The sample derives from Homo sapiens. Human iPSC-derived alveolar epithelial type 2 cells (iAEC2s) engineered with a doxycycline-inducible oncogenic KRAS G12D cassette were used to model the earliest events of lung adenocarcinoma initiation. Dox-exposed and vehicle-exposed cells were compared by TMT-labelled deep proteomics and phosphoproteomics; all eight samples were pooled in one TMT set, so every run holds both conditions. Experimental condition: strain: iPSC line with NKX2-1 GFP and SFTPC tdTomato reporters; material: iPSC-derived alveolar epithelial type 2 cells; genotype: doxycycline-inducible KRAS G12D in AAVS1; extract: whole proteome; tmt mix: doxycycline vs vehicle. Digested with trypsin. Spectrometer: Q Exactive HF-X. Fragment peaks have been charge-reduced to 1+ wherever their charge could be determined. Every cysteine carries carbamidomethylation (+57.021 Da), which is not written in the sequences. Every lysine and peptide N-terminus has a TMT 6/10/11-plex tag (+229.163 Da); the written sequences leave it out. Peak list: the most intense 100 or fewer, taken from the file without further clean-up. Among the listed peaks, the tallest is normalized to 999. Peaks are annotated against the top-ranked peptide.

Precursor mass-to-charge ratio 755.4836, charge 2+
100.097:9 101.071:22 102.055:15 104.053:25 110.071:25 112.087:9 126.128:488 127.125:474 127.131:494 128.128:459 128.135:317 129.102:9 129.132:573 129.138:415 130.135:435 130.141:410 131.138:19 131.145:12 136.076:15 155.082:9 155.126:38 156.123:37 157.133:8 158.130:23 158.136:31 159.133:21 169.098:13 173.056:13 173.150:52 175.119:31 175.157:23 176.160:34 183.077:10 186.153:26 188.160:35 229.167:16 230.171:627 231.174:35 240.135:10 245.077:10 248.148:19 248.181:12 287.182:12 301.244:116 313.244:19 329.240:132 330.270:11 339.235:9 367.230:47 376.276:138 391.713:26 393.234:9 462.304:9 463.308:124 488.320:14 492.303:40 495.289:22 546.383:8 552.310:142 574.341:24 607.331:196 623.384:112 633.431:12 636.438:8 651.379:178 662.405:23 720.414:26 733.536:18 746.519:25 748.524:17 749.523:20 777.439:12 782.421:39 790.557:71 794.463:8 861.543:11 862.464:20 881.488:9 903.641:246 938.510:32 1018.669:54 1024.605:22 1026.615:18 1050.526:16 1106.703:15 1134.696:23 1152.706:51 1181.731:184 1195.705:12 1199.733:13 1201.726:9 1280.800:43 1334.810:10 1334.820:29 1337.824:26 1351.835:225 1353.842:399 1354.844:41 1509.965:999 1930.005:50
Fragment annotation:
126.128 reporter ion
127.125 reporter ion
127.131 reporter ion
128.128 reporter ion
128.135 reporter ion
129.132 reporter ion
129.138 reporter ion
130.135 reporter ion
130.141 reporter ion
131.138 reporter ion
131.145 reporter ion
136.076 imm Y
230.171 cleaved tag
231.174 cleaved tag isotope
301.244 a1
329.240 b1
376.276 y1
492.303 b2
607.331 b3
720.414 b4
733.536 y2
777.439 b5
790.557 y3
903.641 y4
1018.669 y5
1106.703 a6
1134.696 b6
1181.731 y6
1509.965 precursor
Candidate sequences:
* VYDLGKK (prob. 99%)
Mods: only the fixed ones
Chemical formula: C62[13C]12H123N12[15N]3O17
Mass error: -0.6 ppm
Matched intensity: 73%
Bonds covered: 6 of 6
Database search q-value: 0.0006
Protein match: Splicing factor 3B subunit 3 (SF3B3, Q15393)
Organism: Homo sapiens
Residues whose order the peaks leave open: none